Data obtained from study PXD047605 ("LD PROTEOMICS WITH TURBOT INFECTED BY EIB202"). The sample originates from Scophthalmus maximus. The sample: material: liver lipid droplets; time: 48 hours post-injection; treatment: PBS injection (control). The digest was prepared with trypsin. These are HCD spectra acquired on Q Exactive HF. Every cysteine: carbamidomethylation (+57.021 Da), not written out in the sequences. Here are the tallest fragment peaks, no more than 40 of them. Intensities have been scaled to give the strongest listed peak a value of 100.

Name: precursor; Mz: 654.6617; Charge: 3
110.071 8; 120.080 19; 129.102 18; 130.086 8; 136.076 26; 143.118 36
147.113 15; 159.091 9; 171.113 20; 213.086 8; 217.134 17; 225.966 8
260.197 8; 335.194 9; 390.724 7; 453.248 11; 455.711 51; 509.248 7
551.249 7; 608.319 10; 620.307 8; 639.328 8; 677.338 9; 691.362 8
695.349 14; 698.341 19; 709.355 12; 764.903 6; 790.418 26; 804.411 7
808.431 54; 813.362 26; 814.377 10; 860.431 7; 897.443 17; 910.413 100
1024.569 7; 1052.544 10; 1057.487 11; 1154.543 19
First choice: VAGSGHVSLPFPDAYESTK [0.99]
Modified residues: none
Formula: C88H132N22O29
Backbone bonds with an ion: 11 of 18
Observed mass: 1960.963 Da
Residues the ladder does not order: V1-A2, G3-H6, A14-E16, S17-T18
Fragment ions:
110.07	immonium H
120.08	immonium F
129.10	y1-18
130.09	y1-17
136.08	immonium Y
143.12	a2
147.11	y1
159.09	y3-18^2
171.11	b2
213.09	internal PD
335.19	y3
453.25	b10^2
455.71	y8^2
509.25	b6
608.32	b7
677.34	b8-18
695.35	b8
698.34	y6
790.42	b9-18
808.43	b9
813.36	y7
910.41	y8
1052.54	b11
1057.49	y9
1154.54	y10